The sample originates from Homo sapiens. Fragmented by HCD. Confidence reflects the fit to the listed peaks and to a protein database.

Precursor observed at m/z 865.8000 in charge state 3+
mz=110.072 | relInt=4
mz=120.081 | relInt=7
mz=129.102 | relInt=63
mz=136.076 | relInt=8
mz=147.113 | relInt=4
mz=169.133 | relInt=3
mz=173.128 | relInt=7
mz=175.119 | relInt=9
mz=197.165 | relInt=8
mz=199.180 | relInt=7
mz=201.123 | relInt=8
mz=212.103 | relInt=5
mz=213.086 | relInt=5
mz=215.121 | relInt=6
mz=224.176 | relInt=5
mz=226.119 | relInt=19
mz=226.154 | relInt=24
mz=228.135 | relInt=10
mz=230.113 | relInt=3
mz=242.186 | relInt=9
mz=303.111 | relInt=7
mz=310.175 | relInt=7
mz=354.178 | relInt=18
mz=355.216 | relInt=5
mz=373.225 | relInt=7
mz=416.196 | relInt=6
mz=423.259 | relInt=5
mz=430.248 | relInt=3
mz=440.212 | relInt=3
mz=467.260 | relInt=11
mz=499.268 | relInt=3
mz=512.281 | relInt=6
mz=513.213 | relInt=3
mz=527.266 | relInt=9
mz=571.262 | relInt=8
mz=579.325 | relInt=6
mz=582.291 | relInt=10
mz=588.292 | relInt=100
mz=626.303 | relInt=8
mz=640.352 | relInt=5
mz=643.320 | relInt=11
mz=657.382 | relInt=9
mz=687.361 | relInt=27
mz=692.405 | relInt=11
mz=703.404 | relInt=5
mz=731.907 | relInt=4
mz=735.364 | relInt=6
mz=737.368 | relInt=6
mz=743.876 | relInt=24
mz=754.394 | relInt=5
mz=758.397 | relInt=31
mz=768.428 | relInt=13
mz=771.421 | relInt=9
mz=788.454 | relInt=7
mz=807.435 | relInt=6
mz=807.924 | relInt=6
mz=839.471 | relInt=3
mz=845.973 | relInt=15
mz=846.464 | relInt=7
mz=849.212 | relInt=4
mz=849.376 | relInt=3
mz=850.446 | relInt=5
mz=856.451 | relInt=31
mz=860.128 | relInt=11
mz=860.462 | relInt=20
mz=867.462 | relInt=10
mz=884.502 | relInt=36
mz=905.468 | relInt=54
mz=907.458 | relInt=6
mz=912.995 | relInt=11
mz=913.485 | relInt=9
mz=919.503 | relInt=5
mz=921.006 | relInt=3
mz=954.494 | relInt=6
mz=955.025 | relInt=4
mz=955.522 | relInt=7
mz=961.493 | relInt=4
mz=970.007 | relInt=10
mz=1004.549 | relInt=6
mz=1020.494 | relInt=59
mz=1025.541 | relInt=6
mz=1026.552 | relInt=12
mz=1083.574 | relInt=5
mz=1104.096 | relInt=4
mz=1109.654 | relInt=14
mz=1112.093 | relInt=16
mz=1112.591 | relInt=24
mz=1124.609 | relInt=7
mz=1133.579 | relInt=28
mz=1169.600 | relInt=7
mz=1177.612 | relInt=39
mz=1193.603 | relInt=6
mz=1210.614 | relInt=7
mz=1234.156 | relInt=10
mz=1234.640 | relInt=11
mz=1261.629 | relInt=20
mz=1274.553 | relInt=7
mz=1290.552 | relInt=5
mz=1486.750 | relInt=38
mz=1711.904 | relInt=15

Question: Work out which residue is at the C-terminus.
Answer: Arginine, written R.

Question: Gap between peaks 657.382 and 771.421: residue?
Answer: It works out to 114.039, which fits asparagine (N) (residue mass 114.043).

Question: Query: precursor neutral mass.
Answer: First m/z − 1.00728, then × 3: 2594.378 Da.

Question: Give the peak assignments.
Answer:
imm F: 120.081
y(1): 175.119
b(2)-H2O: 224.176
int PQ: 226.119
int PK: 226.154
int NL: 228.135
b(2): 242.186
int MGN: 303.111
int PQQ: 354.178
b(3)-H2O: 355.216
b(3): 373.225
int IMGN: 416.196
b(4): 430.248
int PQQI: 467.260
b(5)-NH3: 527.266
y(5)-NH3: 571.262
int PKPQQ: 579.325
int PQQID: 582.291
y(5): 588.292
b(6)-NH3: 640.352
b(6): 657.382
y(6): 687.361
int PKPQQI: 692.405
b(13)++: 731.907
y(13)-NH3++: 735.364
y(13)++: 743.876
b(7)-NH3: 754.394
y(7): 758.397
b(7): 771.421
b(14)++: 788.454
y(14)++: 807.924
b(15)++: 845.973
y(15)++: 856.451
prec-NH3+++: 860.128
prec-NH3+++ 13C: 860.462
b(8)-NH3: 867.462
b(8): 884.502
y(8): 905.468
y(16)++: 912.995
b(16)++: 919.503
b(17)++: 955.025
b(17)++ 13C: 955.522
y(17)-NH3++: 961.493
y(17)++: 970.007
b(18)++: 1004.549
y(9): 1020.494
y(18)++: 1026.552
y(19)++: 1083.574
b(10): 1109.654
y(20)++: 1112.093
y(20)++ 13C: 1112.591
y(10): 1133.579
y(21)++: 1177.612
y(22)++: 1234.156
y(11): 1261.629
y(13): 1486.750
y(15): 1711.904

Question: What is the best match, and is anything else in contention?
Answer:
  KIMGNLNLPKPQQIDFAVPANMR [confident, 99%]

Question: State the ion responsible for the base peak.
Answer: m/z 588.292, ion y(5), the last 5 residues (PANMR), charge 1+.

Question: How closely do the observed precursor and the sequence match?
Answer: Against the calculated m/z of 865.8014, the error is -1.7 ppm.

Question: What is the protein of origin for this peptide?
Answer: Persulfide dioxygenase ETHE1, mitochondrial (ETHE1, O95571), residues 224 to 246.

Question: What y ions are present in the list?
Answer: y1, y5, y6, y7, y8, y9, y10, y11, y13, y14, y15, y16, y17, y18, y19, y20, y21 and y22.